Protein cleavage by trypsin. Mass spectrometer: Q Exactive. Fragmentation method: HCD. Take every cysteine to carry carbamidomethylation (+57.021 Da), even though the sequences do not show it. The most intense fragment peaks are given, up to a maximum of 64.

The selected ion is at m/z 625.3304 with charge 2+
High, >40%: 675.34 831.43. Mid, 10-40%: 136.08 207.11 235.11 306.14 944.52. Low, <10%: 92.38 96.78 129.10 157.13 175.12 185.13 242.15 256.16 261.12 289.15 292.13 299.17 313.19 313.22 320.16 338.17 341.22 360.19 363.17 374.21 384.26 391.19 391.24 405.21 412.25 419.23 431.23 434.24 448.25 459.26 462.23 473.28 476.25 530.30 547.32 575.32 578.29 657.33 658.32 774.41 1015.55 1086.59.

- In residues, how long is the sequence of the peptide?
  13 residues.

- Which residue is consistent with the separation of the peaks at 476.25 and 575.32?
  Taking the difference yields 99.07, in agreement with valine (V), residue mass 99.07.

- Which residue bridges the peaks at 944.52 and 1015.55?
  Difference 71.03, in line with alanine (A) (residue mass 71.04).

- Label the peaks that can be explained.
  175.12 = y1 +R; 578.29 = y6; 675.34 = y7 +P; 338.17 = y7++; 774.41 = y8 +V; 831.43 = y9 +G; 944.52 = y10 +L; 1015.55 = y11 +A; 1086.59 = y12 +A; 235.11 = b2 +YA; 306.14 = b3 +A; 419.23 = b4 +L; 476.25 = b5 +G; 575.32 = b6 +V; 657.33 = y7-H2O; 658.32 = y7-NH3; 207.11 = a2; 448.25 = a5; 547.32 = a6; 157.13 = internal AL-CO; 185.13 = internal AL; 242.15 = internal ALG; 256.16 = internal AAL; 313.19 = internal AALG; 341.22 = internal ALGV; 136.08 = Imm-Y

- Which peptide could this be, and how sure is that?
  YAALGVPTGSASR
Confidence in the match: 99%

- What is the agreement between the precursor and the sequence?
  The calculated m/z comes out at 625.3304, for an error of 0.0 ppm.

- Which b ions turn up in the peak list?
  b2, b3, b4, b5 and b6.

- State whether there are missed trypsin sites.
  Missed cleavages: none.